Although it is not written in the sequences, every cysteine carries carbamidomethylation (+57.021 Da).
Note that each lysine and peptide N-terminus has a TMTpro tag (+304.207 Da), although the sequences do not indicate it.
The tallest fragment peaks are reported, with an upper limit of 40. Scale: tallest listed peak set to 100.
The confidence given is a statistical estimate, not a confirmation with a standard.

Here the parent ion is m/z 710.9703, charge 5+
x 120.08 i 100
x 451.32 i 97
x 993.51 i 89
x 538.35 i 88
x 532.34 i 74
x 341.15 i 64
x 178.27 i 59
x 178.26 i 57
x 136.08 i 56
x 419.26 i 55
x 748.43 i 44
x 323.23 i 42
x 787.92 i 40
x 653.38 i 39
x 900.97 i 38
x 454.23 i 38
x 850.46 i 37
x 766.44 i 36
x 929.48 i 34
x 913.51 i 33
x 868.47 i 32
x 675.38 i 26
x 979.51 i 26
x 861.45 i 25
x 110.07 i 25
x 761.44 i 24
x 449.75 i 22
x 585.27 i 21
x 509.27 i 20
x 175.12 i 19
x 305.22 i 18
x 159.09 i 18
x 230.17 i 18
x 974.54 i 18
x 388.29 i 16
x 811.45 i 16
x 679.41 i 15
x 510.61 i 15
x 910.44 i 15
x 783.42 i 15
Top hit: NIFSFYLNRDPEGQPGGELMLGGTDSK [confident, 99%]
PTMs: only the fixed ones
Mass error: +2.6 ppm
Explained intensity: 71%
Backbone bonds with an ion: 14 of 26
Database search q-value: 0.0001
Marked peaks: 120.08 [immonium F] | 136.08 [immonium Y] | 305.22 [whole tag] | 341.15 [internal PGGE] | 419.26 [b1] | 451.32 [y1] | 454.23 [internal PGGEL] | 532.34 [b2] | 538.35 [y2] | 585.27 [internal PGGELM] | 653.38 [y3] | 679.41 [b3] | 748.43 [b4-H2O] | 766.44 [b4] | 783.42 [y13^2] | 787.92 [b10^2] | 811.45 [y5] | 850.46 [y6-H2O] | 868.47 [y6] | 900.97 [b12^2] | 913.51 [b5] | 929.48 [b13^2] | 993.51 [b14^2]

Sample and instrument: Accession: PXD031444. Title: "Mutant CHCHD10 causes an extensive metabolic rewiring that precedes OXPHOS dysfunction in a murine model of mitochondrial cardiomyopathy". Source species: Mus musculus. The sample: material: heart. Digest: trypsin. Instrument: Orbitrap Fusion Lumos (fragmentation by HCD).